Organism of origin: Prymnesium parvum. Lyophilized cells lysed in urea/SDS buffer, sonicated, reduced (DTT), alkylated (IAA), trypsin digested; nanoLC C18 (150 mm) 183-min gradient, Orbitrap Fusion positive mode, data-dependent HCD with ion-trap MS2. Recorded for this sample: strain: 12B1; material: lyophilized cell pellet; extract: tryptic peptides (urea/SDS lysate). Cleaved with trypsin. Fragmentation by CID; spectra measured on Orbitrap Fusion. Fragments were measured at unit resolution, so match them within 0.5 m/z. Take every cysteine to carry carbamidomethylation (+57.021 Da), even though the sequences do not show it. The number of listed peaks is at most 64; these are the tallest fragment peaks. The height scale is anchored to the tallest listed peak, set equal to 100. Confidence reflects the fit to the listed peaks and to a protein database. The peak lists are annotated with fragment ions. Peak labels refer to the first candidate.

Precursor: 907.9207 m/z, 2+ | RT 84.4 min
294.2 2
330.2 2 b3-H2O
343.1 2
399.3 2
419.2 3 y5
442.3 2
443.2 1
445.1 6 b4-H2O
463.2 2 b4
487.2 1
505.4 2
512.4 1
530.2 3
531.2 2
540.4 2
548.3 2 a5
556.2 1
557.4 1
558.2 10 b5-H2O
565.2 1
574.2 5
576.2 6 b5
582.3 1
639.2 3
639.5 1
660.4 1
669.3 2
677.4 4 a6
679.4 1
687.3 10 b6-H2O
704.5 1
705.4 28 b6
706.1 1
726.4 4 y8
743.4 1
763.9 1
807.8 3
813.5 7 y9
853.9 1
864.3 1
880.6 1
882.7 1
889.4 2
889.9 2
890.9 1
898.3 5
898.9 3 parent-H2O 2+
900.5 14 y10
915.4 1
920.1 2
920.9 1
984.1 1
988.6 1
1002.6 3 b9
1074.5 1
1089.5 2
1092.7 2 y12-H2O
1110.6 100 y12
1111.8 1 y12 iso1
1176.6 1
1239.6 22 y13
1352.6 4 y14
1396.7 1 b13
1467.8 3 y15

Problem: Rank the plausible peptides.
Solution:
1. EAFDLEPISSSGYSGGAK (high, 99%)

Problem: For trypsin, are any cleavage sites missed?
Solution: No site was missed.

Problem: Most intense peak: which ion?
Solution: m/z 1110.6 is assigned as y12, that is, the last 12 residues (PISSSGYSGGAK), charge 1+.